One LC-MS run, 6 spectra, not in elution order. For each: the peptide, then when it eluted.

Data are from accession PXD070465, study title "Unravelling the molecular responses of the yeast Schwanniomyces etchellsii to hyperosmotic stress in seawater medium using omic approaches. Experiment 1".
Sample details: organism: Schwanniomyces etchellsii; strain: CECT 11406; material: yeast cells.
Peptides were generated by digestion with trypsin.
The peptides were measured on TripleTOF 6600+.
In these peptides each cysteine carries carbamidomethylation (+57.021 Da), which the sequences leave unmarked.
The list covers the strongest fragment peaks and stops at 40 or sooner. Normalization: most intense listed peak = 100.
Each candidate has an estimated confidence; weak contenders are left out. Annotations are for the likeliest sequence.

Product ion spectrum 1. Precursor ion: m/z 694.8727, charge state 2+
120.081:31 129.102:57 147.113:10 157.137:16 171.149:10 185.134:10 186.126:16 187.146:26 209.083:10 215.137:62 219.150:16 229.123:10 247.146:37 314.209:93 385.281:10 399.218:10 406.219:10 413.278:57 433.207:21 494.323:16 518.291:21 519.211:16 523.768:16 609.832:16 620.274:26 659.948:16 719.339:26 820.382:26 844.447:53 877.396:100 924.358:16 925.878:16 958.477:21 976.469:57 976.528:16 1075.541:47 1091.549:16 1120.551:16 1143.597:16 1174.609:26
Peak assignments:
- 877.396: y8
- 314.209: b3
- 215.137: b2
- 976.469: y9
- 413.278: b4
- 1075.541: y10
- 187.146: a2
- 620.274: y5
- 719.339: y6
- 820.382: y7
- 1174.609: y11
- 958.477: y9-H2O
- 519.211: y4
- 385.281: a4
Candidate sequences:
* TIVVVGTVTDDNR, very strong
Recorded at 16.9 min

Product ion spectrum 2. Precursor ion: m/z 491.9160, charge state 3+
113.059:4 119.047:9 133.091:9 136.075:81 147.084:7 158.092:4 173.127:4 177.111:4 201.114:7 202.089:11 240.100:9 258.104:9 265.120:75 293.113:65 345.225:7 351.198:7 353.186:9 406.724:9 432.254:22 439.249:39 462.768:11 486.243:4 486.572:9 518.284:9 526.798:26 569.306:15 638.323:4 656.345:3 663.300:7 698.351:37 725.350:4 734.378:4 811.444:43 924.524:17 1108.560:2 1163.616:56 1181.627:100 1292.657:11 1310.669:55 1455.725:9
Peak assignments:
- 1181.627: y10
- 136.075: imm. Y
- 265.120: a2
- 293.113: b2
- 1163.616: y10-H2O
- 1310.669: y11
- 811.444: y7
- 698.351: y6
- 526.798: y9++
- 432.254: y4
- 924.524: y8
- 462.768: y8++
- 1292.657: y11-H2O
- 518.284: y9-NH3++
- 345.225: y3
- 663.300: b5
- 158.092: y1-NH3
- 486.243: precursor-NH3+++
Candidate sequences:
* YEEQILEHSGIR, very strong
Recorded at 15.8 min

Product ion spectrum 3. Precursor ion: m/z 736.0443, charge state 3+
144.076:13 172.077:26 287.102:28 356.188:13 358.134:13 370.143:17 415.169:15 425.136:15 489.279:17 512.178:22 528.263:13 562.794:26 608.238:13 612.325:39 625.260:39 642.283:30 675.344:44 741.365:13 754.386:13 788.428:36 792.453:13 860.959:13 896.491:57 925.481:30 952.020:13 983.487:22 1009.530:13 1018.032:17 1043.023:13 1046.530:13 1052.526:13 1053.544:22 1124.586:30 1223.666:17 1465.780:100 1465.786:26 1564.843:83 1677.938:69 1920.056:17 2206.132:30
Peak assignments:
- 1465.780: y13
- 1564.843: y14
- 1677.938: y15
- 896.491: y16++
- 675.344: y6
- 612.325: y11++
- 625.260: b6-NH3
- 788.428: y7
- 2206.132: precursor
- 642.283: b6
- 1124.586: y10
- 925.481: y8
- 287.102: b3
- 562.794: y10++
- 1053.544: y9
- 512.178: b5-NH3
- 983.487: b9
- 489.279: y4
- 1018.032: y18++
- 1223.666: y11
- 1920.056: y17
- 144.076: a2
- 741.365: b7
- 952.020: y17-NH3++
- 1009.530: y18-NH3++
- 1046.530: y19++
Candidate sequences:
* NGDQNLVLEVAQHLGENTVR, very strong
Recorded at 32.6 min

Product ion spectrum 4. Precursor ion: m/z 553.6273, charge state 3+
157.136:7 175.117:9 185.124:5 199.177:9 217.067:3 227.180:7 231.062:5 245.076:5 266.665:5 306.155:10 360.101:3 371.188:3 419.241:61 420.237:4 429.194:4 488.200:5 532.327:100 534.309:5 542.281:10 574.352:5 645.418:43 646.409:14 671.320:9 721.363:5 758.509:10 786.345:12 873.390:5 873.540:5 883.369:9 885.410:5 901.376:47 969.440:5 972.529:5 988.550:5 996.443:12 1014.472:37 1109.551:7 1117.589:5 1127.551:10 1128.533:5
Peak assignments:
- 532.327: y4
- 419.241: y3
- 901.376: b8
- 645.418: y5
- 1014.472: b9
- 996.443: b9-H2O
- 786.345: b7
- 306.155: y2
- 542.281: b5
- 758.509: y6
- 1127.551: b10
- 883.369: b8-H2O
- 671.320: b6
- 175.117: y1
- 157.136: a2
- 1109.551: b10-H2O
- 231.062: int(DD)
- 245.076: int(DE)
- 266.665: y4++
- 988.550: y8
- 1117.589: y9
- 429.194: b4
- 360.101: int(EDD)
Candidate sequences:
* LADELEDDLLIIMR, very strong
Recorded at 40.9 min

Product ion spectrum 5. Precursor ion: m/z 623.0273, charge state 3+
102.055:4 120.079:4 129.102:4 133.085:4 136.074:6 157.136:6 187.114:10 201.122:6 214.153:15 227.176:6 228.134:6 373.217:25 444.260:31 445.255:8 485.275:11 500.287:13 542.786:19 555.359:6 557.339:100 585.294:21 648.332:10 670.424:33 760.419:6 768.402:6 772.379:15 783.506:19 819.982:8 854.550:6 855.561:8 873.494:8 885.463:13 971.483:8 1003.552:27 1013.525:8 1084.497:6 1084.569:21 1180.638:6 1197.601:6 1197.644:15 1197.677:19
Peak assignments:
- 557.339: y5
- 670.424: y6
- 444.260: y4
- 373.217: y3
- 585.294: b5
- 1084.569: b10
- 542.786: b10++
- 783.506: y7
- 1197.644: b11
- 885.463: b8
- 485.275: int(ENLK)
- 187.114: y3++
- 819.982: y15++
- 1013.525: b9
- 854.550: y8
- 201.122: a2
- 227.176: int(LI)
- 228.134: int(NL)
- 1180.638: b11-NH3
- 102.055: imm. E
Candidate sequences:
* IDENLKATQALILAPTR, very strong
Recorded at 23.7 min

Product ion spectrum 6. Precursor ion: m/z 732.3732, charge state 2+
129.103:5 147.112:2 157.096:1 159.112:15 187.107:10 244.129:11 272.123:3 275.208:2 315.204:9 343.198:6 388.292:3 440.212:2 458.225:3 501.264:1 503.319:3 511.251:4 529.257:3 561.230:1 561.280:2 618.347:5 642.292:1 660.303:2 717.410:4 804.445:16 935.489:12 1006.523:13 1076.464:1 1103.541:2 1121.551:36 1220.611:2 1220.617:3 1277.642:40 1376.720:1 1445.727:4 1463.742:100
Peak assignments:
- 1463.742: precursor
- 1277.642: y12
- 1121.551: y10
- 804.445: y7
- 159.112: a2
- 1006.523: y9
- 935.489: y8
- 244.129: b3
- 187.107: b2
- 315.204: a4
- 343.198: b4
- 129.103: y1-H2O
- 618.347: y5
- 511.251: b6-H2O
- 717.410: y6
- 458.225: b5
- 272.123: int(GVD)
- 503.319: y4
- 388.292: y3
- 529.257: b6
- 1220.617: y11
- 440.212: b5-H2O
- 275.208: y2
- 1103.541: y10-H2O
- 147.112: y1
- 561.280: y10++
- 660.303: b7
- 1076.464: b11
- 642.292: b7-H2O
- 1376.720: y13
- 157.096: int(VG)
- 501.264: a6
Candidate sequences:
* SVGVDAMSVDDLKK, very strong
Recorded at 16.8 min